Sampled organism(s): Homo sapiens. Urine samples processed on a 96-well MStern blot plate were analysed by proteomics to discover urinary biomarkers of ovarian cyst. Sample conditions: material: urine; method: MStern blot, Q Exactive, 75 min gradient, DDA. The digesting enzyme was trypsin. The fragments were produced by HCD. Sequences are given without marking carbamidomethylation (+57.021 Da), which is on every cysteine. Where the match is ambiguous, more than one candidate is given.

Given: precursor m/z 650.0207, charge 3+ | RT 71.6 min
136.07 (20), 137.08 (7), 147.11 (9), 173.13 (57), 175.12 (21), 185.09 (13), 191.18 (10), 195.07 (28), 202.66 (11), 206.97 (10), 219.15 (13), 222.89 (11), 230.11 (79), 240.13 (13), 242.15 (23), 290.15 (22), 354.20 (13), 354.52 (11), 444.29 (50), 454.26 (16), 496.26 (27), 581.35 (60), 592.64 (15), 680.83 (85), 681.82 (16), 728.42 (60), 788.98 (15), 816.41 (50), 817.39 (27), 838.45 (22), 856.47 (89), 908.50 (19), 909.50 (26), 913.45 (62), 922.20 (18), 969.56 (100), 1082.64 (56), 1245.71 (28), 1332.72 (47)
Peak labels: 175.12 is y1 | 444.29 is y4 | 581.35 is y5 | 728.42 is y6 | 856.47 is y7 | 969.56 is y8 | 1082.64 is y9 | 1332.72 is y11 | 230.11 is b2 | 242.15 is internal LQ | 136.07 is immonium Y
ID: TQSGLQSYLLQFHGLVR via the M+1 peak
Assignment confidence: fairly confident
Molecular formula: C88H139N25O25; Monoisotopic mass: 1946.0374 Da; Protein match: Endothelial protein C receptor (PROCR, Q9UNN8); Residues: 82-98; Organism: Homo sapiens; Observed mass: 1947.040 Da (M+1 peak); Residues whose order the peaks leave open: T1-Q2, S3-Q6, S7-Y8, G14-V16